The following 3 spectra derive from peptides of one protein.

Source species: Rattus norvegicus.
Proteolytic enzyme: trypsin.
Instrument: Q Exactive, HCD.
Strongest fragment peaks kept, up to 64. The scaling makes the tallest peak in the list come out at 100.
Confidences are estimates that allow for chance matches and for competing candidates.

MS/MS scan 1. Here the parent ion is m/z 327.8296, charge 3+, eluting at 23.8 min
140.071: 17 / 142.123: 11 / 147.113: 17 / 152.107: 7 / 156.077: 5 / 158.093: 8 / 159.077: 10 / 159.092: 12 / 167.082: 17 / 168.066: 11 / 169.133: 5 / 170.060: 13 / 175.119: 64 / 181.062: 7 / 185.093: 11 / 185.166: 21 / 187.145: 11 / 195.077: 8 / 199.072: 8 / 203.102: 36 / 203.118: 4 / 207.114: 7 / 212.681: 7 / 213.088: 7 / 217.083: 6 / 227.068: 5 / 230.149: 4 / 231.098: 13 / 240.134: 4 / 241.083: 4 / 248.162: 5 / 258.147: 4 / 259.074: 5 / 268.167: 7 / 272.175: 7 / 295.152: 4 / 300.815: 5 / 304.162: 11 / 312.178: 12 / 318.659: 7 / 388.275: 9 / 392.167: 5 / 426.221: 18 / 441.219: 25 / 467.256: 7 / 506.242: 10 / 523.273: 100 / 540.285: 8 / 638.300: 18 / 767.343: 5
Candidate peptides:
  LTEDPNHR [99%]
Identified fragments:
y4 523.273
y1 175.119
y5 638.300
y3 426.221
y2 312.178
a2 187.145
y4-NH3 506.242
y1-NH3 158.093
y6 767.343
y2-NH3 295.152

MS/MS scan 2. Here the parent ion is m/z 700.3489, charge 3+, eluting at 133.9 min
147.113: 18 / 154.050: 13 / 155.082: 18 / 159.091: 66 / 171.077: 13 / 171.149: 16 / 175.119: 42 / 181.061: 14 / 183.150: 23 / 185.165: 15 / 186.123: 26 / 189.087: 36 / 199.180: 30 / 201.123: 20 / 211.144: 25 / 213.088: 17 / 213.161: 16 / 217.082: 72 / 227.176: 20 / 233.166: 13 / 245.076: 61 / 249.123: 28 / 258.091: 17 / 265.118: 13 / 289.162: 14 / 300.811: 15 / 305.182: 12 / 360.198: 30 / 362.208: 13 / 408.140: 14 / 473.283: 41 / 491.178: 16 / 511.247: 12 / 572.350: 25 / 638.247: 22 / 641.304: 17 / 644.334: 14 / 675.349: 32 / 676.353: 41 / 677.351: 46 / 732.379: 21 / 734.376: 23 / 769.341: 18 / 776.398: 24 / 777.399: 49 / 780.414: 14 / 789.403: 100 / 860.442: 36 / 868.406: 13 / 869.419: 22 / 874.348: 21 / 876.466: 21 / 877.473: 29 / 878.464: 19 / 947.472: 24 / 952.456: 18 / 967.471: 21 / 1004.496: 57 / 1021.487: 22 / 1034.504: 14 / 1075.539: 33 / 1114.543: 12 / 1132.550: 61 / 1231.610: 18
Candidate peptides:
  DEYTFIVVGAGSAGC(+57.02)VLANR [99%]
Identified fragments:
y7 789.403
a2 217.082
b2 245.076
y12 1132.550
y10 1004.496
y1 175.119
y4 473.283
y8 860.442
y11 1075.539
y3 360.198
internal TF 249.123
y5 572.350
y9 947.472
b5-H2O 638.247
y6 732.379
b8 967.471
b6 769.341
y13 1231.610
b4-H2O 491.178
internal IV 213.161
internal IV-CO 185.165
b3 408.140
y2 289.162
b7 868.406
internal TFI 362.208
internal YT 265.118
y12-H2O 1114.543

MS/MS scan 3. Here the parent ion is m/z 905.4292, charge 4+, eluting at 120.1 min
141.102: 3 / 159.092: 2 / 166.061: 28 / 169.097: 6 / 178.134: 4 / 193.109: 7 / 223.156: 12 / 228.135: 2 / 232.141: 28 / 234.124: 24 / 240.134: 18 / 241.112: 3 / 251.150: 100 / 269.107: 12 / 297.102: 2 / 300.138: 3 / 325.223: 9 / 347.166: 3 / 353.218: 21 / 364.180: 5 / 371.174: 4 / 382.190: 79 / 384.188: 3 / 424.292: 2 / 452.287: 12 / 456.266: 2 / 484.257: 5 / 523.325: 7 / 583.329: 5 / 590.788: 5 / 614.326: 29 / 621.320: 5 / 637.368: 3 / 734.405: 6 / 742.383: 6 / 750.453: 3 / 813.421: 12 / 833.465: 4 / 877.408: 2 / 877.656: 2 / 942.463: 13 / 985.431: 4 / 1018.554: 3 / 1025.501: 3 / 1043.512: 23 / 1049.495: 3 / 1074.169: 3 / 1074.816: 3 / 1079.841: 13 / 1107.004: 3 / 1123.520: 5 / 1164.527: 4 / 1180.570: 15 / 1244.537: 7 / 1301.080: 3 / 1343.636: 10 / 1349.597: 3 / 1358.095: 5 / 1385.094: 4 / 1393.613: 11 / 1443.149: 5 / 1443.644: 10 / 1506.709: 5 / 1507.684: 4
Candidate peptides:
  IHMPAALVANLC(+57.02)DDKYNWYYHTEAQPGLDGR [99%]
Identified fragments:
b2 251.150
b3 382.190
y6 614.326
y2 232.141
y10 1043.512
internal PAAL 353.218
internal PAA 240.134
y11 1180.570
y9 942.463
y28+++ 1079.841
internal HM 269.107
y8 813.421
internal PAALV 452.287
a2 223.156
y23++ 1393.613
y12 1343.636
y24++ 13C 1443.644
y20++ 1244.537
internal PAALVA 523.325
b7 734.405
y7 742.383
internal PA 169.097
b3-H2O 364.180
y11++ 590.788
b6 621.320
y29+++ 1123.520
y24++ 1443.149
y13 1506.709
y22++ 1358.095
internal MPAA 371.174
y19++ 1164.527
y23-NH3++ 1385.094
b8 833.465
internal MPA 300.138
y17++ 1049.495
b10 1018.554
y21++ 1301.080
y18++ 1107.004
y22-NH3++ 1349.597
y10-H2O 1025.501
internal HM-CO 241.112
y3 347.166
internal PA-CO 141.102
Imm-W 159.092
internal NL 228.135

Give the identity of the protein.
Choline dehydrogenase, mitochondrial (Chdh, Q6UPE0).

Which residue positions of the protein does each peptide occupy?
DEYTFIVVGAGSAGCVLANR (44-63), LTEDPNHR (64-71), IHMPAALVANLCDDKYNWYYHTEAQPGLDGR (93-123).

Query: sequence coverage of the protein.
59/599 residues (10%).